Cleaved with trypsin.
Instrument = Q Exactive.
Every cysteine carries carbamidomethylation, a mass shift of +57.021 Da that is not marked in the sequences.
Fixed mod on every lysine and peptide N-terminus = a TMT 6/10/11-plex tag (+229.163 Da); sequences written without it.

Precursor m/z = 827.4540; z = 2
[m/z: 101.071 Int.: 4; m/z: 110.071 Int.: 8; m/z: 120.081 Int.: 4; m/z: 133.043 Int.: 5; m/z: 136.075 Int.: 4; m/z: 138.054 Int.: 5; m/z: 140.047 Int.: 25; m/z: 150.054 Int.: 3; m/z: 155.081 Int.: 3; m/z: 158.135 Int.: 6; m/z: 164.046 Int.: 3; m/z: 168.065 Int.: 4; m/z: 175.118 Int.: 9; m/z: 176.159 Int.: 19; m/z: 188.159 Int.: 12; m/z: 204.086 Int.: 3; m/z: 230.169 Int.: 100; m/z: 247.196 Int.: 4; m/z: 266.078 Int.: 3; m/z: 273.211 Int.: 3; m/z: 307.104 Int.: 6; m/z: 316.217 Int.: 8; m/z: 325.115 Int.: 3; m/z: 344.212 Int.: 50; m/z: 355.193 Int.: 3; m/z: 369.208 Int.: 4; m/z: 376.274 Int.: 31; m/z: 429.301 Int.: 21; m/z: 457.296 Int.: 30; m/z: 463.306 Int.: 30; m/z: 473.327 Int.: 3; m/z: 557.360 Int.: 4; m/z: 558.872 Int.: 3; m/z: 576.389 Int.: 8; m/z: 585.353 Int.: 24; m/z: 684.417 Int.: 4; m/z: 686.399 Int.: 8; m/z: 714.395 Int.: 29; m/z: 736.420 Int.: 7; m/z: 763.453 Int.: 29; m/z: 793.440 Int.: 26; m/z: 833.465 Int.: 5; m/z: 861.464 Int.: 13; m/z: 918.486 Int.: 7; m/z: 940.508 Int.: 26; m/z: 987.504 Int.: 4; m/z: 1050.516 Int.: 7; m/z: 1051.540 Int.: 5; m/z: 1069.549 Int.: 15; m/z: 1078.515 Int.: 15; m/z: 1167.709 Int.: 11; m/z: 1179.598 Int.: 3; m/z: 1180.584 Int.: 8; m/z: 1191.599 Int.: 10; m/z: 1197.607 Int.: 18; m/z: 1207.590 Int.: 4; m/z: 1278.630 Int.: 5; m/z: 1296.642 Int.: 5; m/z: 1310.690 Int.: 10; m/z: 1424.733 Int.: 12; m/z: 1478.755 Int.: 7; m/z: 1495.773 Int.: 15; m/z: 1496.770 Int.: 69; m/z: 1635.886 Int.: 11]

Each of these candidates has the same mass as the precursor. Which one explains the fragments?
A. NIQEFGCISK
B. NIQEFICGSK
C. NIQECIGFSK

Answer: A, NIQEFGCISK. Totals of matched b and y ions: 18 for A, 14 for B and 13 for C.

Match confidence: 0.99
Peak labels: imm Q at 101.071; imm F at 120.081; imm C(cam) at 133.043; intact tag at 230.169; a1 at 316.217; b1 at 344.212; y1 at 376.274; a2 at 429.301; b2 at 457.296; y2 at 463.306; a3 at 557.360; y3 at 576.389; b3 at 585.353; a4 at 686.399; b4 at 714.395; y4 at 736.420; y5 at 793.440; a5 at 833.465; b5 at 861.464; b6 at 918.486; y6 at 940.508; a7 at 1050.516; y7-H2O at 1051.540; y7 at 1069.549; b7 at 1078.515; y8-H2O at 1179.598; y8-NH3 at 1180.584; b8 at 1191.599; y8 at 1197.607; b9 at 1278.630; y9 at 1310.690